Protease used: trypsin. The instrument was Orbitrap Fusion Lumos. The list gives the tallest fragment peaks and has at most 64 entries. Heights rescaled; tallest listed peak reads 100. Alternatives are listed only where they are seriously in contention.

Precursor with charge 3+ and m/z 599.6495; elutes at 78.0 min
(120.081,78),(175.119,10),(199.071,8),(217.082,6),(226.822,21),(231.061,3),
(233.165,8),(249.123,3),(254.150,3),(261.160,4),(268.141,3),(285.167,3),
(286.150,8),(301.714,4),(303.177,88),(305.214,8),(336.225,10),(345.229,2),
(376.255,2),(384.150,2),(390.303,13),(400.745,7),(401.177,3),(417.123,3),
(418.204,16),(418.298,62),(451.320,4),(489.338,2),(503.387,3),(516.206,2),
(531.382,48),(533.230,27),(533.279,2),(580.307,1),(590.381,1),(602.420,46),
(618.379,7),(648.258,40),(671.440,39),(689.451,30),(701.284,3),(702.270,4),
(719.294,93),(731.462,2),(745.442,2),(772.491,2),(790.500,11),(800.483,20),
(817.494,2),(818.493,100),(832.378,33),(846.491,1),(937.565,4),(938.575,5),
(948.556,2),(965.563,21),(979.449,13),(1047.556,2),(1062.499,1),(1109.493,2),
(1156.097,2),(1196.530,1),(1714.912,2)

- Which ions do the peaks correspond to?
  y1: 175.119
y2: 303.177
y3: 418.204
y4: 533.230
y5: 648.258
y6: 719.294
y7: 832.378
y8: 979.449
b1: 418.298
b2: 531.382
b3: 602.420
b4: 689.451
b5: 818.493
b6: 965.563
y2-H2O: 285.167
y2-NH3: 286.150
y3-NH3: 401.177
y4-NH3: 516.206
y6-H2O: 701.284
y6-NH3: 702.270
b4-H2O: 671.440
b5-H2O: 800.483
a1: 390.303
a2: 503.387
a5: 790.500
a6: 937.565
internal SE-H2O: 199.071
internal SE: 217.082
internal DD: 231.061
internal FL-CO: 233.165
internal FL: 261.160
internal ADDD: 417.123
imm. F: 120.081
tag ion: 305.214
a6 M+1: 938.575

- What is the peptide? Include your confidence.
  [TMTpro]-IIASEFLADDDQR (near certain, 99%)

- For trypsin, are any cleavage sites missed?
  The peptide contains none.